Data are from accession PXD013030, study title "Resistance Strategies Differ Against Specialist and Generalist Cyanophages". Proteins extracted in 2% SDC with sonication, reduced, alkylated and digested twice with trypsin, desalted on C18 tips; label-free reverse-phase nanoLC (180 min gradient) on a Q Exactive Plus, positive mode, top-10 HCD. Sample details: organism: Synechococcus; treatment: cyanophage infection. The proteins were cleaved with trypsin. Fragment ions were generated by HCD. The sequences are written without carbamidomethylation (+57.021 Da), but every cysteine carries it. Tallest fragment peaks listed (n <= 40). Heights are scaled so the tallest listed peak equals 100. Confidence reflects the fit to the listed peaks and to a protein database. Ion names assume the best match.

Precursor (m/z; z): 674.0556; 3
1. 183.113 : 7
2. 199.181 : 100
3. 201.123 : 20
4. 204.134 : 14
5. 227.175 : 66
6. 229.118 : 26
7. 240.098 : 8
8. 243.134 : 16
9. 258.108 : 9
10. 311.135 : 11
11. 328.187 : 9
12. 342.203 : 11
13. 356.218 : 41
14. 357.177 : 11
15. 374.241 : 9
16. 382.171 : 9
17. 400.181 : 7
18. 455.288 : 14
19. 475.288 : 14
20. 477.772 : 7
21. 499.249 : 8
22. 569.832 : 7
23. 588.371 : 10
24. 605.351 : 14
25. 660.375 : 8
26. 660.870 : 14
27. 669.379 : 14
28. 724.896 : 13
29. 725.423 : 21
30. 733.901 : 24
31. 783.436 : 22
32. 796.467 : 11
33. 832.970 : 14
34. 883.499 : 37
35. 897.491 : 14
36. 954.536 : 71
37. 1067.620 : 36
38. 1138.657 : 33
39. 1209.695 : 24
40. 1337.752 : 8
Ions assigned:
199.18 a2
201.12 internal-EV-28
204.13 y2
227.18 b2
229.12 internal-EV
240.10 internal-EQ-18
243.13 internal-LE
258.11 internal-EQ
328.19 internal-EVV
342.20 internal-LEV
356.22 b3
357.18 internal-VEQ
374.24 y4
400.18 internal-EQAA
455.29 b4
475.29 y5
477.77 y10^2
569.83 y12^2
588.37 y6
605.35 y13^2
660.38 y14-18^2
660.87 y14-17^2
669.38 y14^2
724.90 y15-18^2
733.90 y15^2
783.44 y16^2
796.47 y8
832.97 y17^2
883.50 y9
897.49 y18^2
954.54 y10
1067.62 y11
1138.66 y12
1209.70 y13
1337.75 y14
First choice: ILEVVEQAAIASAHLTGLGK
Estimated probability: 0.99
Elemental formula: C90H154N24O28
Calculated monoisotopic mass: 2019.1364 Da
Precursor mass error: +4.2 ppm
Matched intensity: 93%
Bonds covered: 15 of 19
Observed mass: 2019.145 Da
Termini: one end was not made by the enzyme